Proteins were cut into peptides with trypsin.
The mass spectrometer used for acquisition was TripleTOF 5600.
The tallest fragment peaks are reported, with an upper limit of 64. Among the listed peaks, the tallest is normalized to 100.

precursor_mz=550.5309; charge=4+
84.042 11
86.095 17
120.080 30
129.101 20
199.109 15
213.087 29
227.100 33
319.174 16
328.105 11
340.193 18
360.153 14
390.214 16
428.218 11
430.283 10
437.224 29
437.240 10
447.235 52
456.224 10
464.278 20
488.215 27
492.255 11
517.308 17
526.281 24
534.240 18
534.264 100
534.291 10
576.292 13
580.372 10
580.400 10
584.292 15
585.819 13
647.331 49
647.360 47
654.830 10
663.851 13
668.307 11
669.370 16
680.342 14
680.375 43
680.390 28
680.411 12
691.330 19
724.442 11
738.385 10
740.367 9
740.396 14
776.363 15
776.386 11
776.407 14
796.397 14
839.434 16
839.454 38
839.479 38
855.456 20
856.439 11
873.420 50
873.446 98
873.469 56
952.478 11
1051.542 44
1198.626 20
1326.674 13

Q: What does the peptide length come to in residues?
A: It contains 22 residues.

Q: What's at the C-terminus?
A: Arginine, symbol R.

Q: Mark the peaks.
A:
y3 +GSR	319.17
y4 +A	390.21
y5 +G	447.24
y6 +S	534.26
y7 +L	647.36
y8 +E	776.39
y9 +P	873.45
y9++	437.22
b6	580.37
b8 +GS	724.44
b9 +D	839.45
b11 +PD	1051.54
b11++	526.28
b12 +F	1198.63
b13 +Q	1326.67
b13++	663.85
y9-H2O++	428.22
y10-H2O++	492.26
b5-NH3	464.28
b13-H2O++	654.83
a2	129.10
internal DP	213.09
internal PDFQ	488.22
immonium L/I	86.10
immonium F	120.08

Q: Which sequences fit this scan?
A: VGVKPVGSDPDFQPELSGAGSR
P(correct): 99%
Other possibilities: nothing close

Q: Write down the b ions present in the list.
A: b6, b8, b9, b11, b12 and b13.

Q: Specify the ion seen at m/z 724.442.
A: The peak at m/z 724.442 belongs to b8, i.e. the first 8 residues (VGVKPVGS), charge 1+.

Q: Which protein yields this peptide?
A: Thioredoxin-like protein 1 (TXNL1, O43396), residues 2 to 23.

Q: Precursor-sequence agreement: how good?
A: Theoretical m/z = 550.5315, thus error = -1.0 ppm.